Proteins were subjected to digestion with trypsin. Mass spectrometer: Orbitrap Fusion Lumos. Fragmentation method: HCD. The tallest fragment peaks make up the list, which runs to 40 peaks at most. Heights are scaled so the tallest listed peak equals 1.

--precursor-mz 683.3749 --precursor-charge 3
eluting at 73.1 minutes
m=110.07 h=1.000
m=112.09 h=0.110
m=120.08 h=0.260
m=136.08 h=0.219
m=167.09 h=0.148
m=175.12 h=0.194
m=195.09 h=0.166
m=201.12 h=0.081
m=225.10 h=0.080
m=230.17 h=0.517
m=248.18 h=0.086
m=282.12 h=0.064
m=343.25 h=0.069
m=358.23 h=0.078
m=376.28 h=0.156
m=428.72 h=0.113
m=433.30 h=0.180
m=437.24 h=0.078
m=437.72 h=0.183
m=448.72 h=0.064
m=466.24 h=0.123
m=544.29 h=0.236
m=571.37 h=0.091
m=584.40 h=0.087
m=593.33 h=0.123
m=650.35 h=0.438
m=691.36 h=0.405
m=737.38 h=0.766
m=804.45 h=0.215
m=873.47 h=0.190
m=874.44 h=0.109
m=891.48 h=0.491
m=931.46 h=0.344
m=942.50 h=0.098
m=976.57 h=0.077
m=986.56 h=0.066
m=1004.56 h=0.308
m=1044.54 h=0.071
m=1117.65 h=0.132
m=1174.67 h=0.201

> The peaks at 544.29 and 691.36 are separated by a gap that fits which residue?
That is a gap of 147.07, so it matches phenylalanine (F) (residue mass 147.07).

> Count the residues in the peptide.
Residues: 15.

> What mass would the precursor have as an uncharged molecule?
Evaluating 3 × (m/z − 1.00728) gives 2047.103 Da.

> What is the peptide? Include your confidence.
#1 [TMT6plex]-QGEFISLIGHSGC[Carbamidomethyl]GK[TMT6plex] (very strong, 99%)

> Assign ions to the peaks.
110.07 is imm(H) | 737.38 is y5 | 230.17 is tag ion | 891.48 is b6 | 650.35 is y4 | 691.36 is b4 | 931.46 is y7 | 1004.56 is b7 | 120.08 is imm(F) | 544.29 is b3 | 804.45 is b5 | 1174.67 is b9 | 873.47 is b6-H2O | 437.72 is y6++ | 433.30 is y2 | 195.09 is internal GH | 376.28 is y1 | 167.09 is internal GH-CO | 1117.65 is b8 | 593.33 is y3 | 466.24 is y7++ | 428.72 is y6-H2O++ | 874.44 is y6 | 201.12 is internal IS | 225.10 is internal HS | 358.23 is b1 | 976.57 is a7 | 1044.54 is y8 | 986.56 is b7-H2O | 282.12 is internal GHS

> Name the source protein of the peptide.
Bicarbonate transport ATP-binding protein CmpC (cmpC, Q55107), residues 34 to 48.

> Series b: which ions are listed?
b1, b3, b4, b5, b6, b7, b8 and b9.